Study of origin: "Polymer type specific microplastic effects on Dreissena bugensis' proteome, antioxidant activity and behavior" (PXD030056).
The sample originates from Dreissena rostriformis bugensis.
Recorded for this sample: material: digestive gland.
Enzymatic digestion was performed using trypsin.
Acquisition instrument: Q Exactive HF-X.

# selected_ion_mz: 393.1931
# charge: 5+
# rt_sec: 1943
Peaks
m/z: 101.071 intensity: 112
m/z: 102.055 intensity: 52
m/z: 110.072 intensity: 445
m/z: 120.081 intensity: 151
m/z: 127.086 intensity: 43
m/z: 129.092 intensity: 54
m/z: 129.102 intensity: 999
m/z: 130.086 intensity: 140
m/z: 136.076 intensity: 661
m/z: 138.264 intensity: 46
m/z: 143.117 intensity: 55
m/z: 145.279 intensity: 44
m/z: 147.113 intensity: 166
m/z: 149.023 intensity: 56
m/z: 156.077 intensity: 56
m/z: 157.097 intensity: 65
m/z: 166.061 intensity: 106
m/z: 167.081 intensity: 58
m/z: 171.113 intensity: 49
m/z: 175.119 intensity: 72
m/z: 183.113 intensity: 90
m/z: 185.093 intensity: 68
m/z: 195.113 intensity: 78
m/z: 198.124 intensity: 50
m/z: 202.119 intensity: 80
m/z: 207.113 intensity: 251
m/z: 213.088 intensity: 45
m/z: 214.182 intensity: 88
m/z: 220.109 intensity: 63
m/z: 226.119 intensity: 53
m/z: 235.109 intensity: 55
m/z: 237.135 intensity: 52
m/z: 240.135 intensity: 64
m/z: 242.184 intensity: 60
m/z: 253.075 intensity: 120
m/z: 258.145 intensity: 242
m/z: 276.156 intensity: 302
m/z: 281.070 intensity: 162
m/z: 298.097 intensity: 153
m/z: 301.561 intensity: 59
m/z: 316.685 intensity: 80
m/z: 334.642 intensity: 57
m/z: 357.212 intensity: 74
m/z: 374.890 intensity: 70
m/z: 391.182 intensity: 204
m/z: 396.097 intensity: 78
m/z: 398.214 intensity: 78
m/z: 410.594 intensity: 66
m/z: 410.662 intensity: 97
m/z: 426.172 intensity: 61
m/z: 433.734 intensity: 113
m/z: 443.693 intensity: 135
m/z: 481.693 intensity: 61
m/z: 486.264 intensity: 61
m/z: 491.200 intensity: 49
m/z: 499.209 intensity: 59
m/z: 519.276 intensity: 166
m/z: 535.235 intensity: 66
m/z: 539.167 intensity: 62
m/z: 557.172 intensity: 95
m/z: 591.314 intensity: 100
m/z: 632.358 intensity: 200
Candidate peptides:
- C[Carbamidomethyl]HDGSKPSQVAYLKDEK | confident
PTMs: carbamidomethylation on C1 | Elemental formula: C83H132N24O29S | Calculated mass: 1960.9313 Da | Mass error: -1.1 ppm | Matched intensity: 67% | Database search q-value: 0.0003 | From protein: Coronin (DPMN_178952, A0A9D4EDQ1) | Position in protein: 214-230 | Order not fixed by the main ion series: C1-H2, D3-S5, K6-Q9
Fragment matches:
101.071,immonium Q
102.055,immonium E
110.072,immonium H
129.102,y(1)-H2O
130.086,y(1)-NH3
136.076,immonium Y
143.117,int VA-CO
147.113,y(1)
157.097,int PS-CO
167.081,int PS-H2O
171.113,int VA
185.093,int PS
207.113,int AY-CO
235.109,int AY
242.184,int LK
258.145,y(2)-H2O
276.156,y(2)
298.097,b(2)
316.685,y(5)++
357.212,int LKD
391.182,y(3)
398.214,y(6)++
426.172,b(8)-H2O++
433.734,y(7)++
499.209,b(9)++
519.276,y(4)
539.167,b(5)-H2O
557.172,b(5)
632.358,y(5)